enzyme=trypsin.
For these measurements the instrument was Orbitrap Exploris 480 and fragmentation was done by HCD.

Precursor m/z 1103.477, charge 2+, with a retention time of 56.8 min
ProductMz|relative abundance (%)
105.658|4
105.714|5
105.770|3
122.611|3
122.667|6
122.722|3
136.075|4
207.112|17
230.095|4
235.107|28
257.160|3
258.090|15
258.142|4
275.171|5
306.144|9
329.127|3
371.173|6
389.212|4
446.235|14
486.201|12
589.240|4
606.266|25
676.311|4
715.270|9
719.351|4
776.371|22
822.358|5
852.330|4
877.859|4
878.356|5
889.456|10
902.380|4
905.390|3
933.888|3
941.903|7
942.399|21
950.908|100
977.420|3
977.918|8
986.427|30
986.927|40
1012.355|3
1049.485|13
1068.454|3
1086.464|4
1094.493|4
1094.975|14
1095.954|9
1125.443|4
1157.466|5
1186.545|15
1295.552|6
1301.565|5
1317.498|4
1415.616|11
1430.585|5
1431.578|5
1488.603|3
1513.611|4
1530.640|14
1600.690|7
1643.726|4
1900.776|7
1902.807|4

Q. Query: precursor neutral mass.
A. Evaluating 2 × (m/z − 1.00728) gives 2204.939 Da.

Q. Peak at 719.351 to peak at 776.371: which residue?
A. Delta = 57.020; match: glycine (G) (residue mass 57.021).

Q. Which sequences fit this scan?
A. AYAPC[+57.0215]IDNDHC[+57.0215]LGIC[+57.0215]GNQK - 0.99

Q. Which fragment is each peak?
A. 136.075: imm(Y), 207.112: a(2), 230.095: int(PC[+57.0215]-28), 235.107: b(2), 257.160: y(2)-18, 258.090: int(PC[+57.0215]), 258.142: y(2)-17, 275.171: y(2), 306.144: b(3), 329.127: int(APC[+57.0215]), 371.173: int(PC[+57.0215]I), 389.212: y(3), 446.235: y(4), 486.201: int(PC[+57.0215]ID), 589.240: y(5)-17, 606.266: y(5), 676.311: b(6), 715.270: int(PC[+57.0215]IDND), 719.351: y(6), 776.371: y(7), 822.358: y(14)(2+), 889.456: y(8), 902.380: y(15)(2+), 941.903: y(16)-18(2+), 942.399: y(16)-17(2+), 950.908: y(16)(2+), 977.420: y(17)-18(2+), 977.918: y(17)-17(2+), 986.427: y(17)(2+), 986.927: y(17)(2+)+i, 1049.485: y(9), 1157.466: b(10), 1186.545: y(10), 1301.565: y(11), 1317.498: b(11), 1415.616: y(12), 1430.585: b(12), 1431.578: b(12)+i, 1513.611: y(13)-17, 1530.640: y(13), 1600.690: b(14), 1643.726: y(14)